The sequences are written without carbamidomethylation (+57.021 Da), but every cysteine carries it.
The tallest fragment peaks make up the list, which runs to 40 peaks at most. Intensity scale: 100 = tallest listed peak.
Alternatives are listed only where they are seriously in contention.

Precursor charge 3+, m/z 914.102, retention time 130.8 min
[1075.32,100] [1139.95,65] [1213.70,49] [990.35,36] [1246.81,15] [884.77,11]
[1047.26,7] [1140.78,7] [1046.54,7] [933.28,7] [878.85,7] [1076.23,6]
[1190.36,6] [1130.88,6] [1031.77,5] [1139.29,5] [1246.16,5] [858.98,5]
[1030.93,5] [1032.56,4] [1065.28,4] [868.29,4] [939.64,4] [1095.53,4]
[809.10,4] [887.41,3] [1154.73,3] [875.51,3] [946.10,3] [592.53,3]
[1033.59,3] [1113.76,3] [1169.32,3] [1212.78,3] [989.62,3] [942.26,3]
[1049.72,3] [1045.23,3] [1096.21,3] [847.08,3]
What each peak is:
  858.98 y14(2+)
  990.35 y16(2+) +DF
  1046.54 y17(2+) +I
  1075.32 y18(2+) +G
  1139.95 y19(2+) +E
  1246.16 b21(2+)
  884.77 b22(3+) +C
Top hit: DSLFEGIDFYTSITRARFEELCA
Posterior probability: 90%
Modifications: only the fixed ones | Explained intensity: 54% | Cleavages seen: 7 of 22 | Protein's organism: Schizosaccharomyces pombe | Neutral mass: 2739.284 Da

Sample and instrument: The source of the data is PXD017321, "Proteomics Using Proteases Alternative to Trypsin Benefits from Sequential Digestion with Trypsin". The sample derives from Schizosaccharomyces pombe OY26. The sample: strain: oy26; material: whole cell lysate; extract: in-gel digest with AspN. The proteins were cleaved with Asp-N. The spectra come from LTQ Orbitrap Elite, and fragmentation was by CID. Fragments were measured at unit resolution, so match them within 0.5 m/z.